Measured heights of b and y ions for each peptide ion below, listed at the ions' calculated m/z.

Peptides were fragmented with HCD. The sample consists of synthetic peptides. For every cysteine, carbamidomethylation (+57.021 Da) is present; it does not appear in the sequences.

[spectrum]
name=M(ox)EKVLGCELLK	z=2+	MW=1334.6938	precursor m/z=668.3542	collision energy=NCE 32
m/z (Th)	Abund	Ion
147.113	58	y1
260.197	33	y2
277.085	29	b2
373.281	15	y3
405.180	17	b3
466.268	5	y8^2+
482.217	24	b8^2+
502.324	6	y4
504.249	35	b4
530.315	26	y9^2+
538.759	10	b9^2+
594.836	5	y10^2+
617.333	19	b5
662.354	7	y5
674.354	6	b6
719.376	80	y6
832.460	100	y7
931.528	81	y8
963.427	24	b8
1059.623	24	y9
1076.511	22	b9
1188.666	8	y10
1189.596	11	b10

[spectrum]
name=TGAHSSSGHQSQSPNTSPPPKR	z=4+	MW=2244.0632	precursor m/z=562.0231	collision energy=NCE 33
m/z (Th)	Abund	Ion
159.076	2	b2
175.119	4	y1
230.114	1	b3
249.163	7	y4^2+
297.690	42	y5^2+
341.206	5	y6^2+
367.172	4	b4
389.171	1	b12^3+
391.730	2	y7^2+
400.267	9	y3
411.678	3	b9^2+
418.182	1	b13^3+
454.204	3	b5
475.707	7	b10^2+
488.547	1	b15^3+
497.319	36	y4
519.223	4	b11^2+
522.229	10	b16^3+
540.793	2	y10^2+
583.253	10	b12^2+
594.372	100	y5
626.769	37	b13^2+
628.269	3	b7
648.339	2	y12^2+
675.295	2	b14^2+
681.404	13	y6
685.290	3	b8
732.317	26	b15^2+
782.452	5	y7
782.840	6	b16^2+
822.349	5	b9
826.356	3	b17^2+
896.495	2	y8
950.407	2	b10
1165.498	2	b12
1252.530	4	b13

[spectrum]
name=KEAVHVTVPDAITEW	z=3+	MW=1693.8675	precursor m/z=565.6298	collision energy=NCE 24
m/z (Th)	Abund	Ion
205.097	100	y1
258.145	1	b2
283.158	1	b5^2+
332.692	1	b6^2+
334.140	17	y2
383.216	2	b7^2+
428.250	2	b4
432.751	3	b8^2+
435.187	16	y3
538.790	9	b10^2+
548.271	1	y4
565.309	41	b5
574.309	85	b11^2+
630.851	73	b12^2+
664.378	5	b6
681.375	54	b13^2+
745.896	57	b14^2+
765.425	2	b7
831.388	1	y7
864.494	19	b8
1076.573	3	b10
1147.611	10	b11
1260.695	2	b12

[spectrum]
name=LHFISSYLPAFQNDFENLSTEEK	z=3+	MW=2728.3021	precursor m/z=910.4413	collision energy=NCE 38
m/z (Th)	Abund	Ion
147.113	14	y1
203.103	3	y3^2+
251.150	74	b2
276.155	14	y2
398.219	100	b3
405.198	12	y3
481.261	1	b8^2+
506.246	28	y4
511.303	25	b4
593.278	55	y5
598.335	11	b5
685.367	16	b6
706.362	17	y6
820.405	36	y7
848.430	42	b7
949.447	17	y8
961.514	36	b8
1058.567	2	b9
1096.516	13	y9
1129.604	7	b10
1211.543	9	y10
1325.586	10	y11
1600.713	2	y13
1671.750	2	y14

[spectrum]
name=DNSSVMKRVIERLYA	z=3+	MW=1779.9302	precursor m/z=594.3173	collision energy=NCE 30
m/z (Th)	Abund	Ion
230.077	23	b2
253.118	2	y2
317.109	5	b3
510.303	6	y8^2+
522.303	2	y4
574.351	10	y9^2+
639.871	30	y10^2+
651.346	4	y5
689.405	30	y11^2+
732.921	55	y12^2+
764.430	4	y6
776.437	100	y13^2+
833.459	5	y14^2+
863.499	2	y7

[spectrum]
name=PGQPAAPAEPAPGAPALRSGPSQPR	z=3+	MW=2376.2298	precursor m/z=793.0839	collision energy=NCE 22
m/z (Th)	Abund	Ion
155.081	1	b2
175.119	1	y1
283.140	75	b3
380.193	4	b4
451.230	10	b5
522.267	61	b6
583.325	2	y11^2+
619.320	5	b7
690.357	1	b8
695.881	3	y14^2+
779.926	33	y16^2+
819.400	6	b9
844.447	3	y17^2+
879.966	3	y18^2+
928.492	100	y19^2+
964.011	13	y20^2+
987.489	1	b11
999.529	5	y21^2+
1048.056	60	y22^2+
1112.085	1	y23^2+
1140.596	1	y24^2+

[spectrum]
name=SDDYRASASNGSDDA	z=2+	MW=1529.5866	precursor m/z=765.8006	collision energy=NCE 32
m/z (Th)	Abund	Ion
203.066	59	b2
205.082	58	y2
318.093	49	b3
320.109	18	y3
637.258	52	b5
708.295	19	b6
795.327	63	b7
866.364	100	b8
953.396	72	b9
1067.439	62	b10
1124.460	40	b11
1211.492	32	b12
1326.519	29	b13

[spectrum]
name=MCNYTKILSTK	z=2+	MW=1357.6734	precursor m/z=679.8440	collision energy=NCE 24
m/z (Th)	Abund	Ion
147.113	23	y1
292.078	52	b2
335.193	57	y3
406.121	13	b3
448.277	16	y4
534.308	19	y9^2+
614.324	100	y10^2+
790.503	56	y7
911.411	19	b7
953.567	39	y8
1024.495	38	b8
1067.609	78	y9

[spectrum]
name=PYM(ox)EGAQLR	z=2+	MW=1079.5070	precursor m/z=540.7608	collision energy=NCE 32
m/z (Th)	Abund	Ion
175.119	18	y1
261.123	73	b2
288.203	8	y2
408.159	35	b3
410.703	14	y7^2+
416.262	9	y3
487.299	11	y4
492.234	34	y8^2+
537.201	9	b4
544.320	77	y5
594.223	2	b5
665.260	2	b6
673.363	96	y6
793.319	2	b7
820.398	100	y7
983.461	48	y8

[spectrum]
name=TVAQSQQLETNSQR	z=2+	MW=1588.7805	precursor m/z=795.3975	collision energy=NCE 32
m/z (Th)	Abund	Ion
175.119	15	y1
201.123	71	b2
272.160	20	b3
303.178	9	y2
390.210	21	y3
400.219	12	b4
487.251	7	b5
488.246	2	y8^2+
504.252	25	y4
552.276	3	y9^2+
595.792	3	y10^2+
605.300	60	y5
615.310	5	b6
659.821	5	y11^2+
695.339	5	y12^2+
734.343	79	y6
743.368	4	b7
847.427	71	y7
856.452	3	b8
975.485	62	y8
1086.543	13	b10
1103.544	41	y9
1190.576	100	y10
1318.635	19	y11
1389.672	34	y12

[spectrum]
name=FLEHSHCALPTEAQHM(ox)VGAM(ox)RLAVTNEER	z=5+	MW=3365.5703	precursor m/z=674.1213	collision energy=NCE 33
m/z (Th)	Abund	Ion
175.119	30	y1
261.160	23	b2
304.162	37	y2
328.145	16	b8^3+
376.180	10	b6^2+
390.202	4	b3
456.195	67	b7^2+
491.714	100	b8^2+
527.261	15	b4
544.296	4	y9^2+
548.256	23	b9^2+
582.619	10	y15^3+
614.293	7	b5
617.814	3	y10^2+
625.305	3	y16^3+
648.295	8	y5
648.984	6	y17^3+
653.333	7	y11^2+
681.843	22	y12^2+
691.998	5	y18^3+
711.827	3	b12^2+
731.378	31	y13^2+
747.346	10	b13^2+
751.352	15	b6
758.032	55	y20^3+
804.895	12	y14^2+
818.400	8	y7
819.406	8	y22^3+
873.425	18	y15^2+
931.484	5	y8
937.454	5	y16^2+
982.420	15	b8
1095.504	11	b9
1136.544	5	y20^2+